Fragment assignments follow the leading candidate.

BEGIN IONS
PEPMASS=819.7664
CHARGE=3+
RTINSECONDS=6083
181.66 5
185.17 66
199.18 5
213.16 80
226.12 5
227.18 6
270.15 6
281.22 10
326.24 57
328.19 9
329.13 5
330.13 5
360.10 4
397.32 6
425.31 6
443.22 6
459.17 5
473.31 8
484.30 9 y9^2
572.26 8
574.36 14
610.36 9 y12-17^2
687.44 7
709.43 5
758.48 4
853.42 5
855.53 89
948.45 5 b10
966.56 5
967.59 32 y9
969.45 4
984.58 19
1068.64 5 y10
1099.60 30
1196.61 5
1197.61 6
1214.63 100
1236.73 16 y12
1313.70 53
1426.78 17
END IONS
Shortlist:
1. TAGSGEAW[+3.9949]LAIC[+57.0215]PATPQLVQVGVK [very low]

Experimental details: The origin of the sample is Mycobacterium tuberculosis H37Rv. Digestion was done with trypsin. Instrument = Orbitrap Eclipse.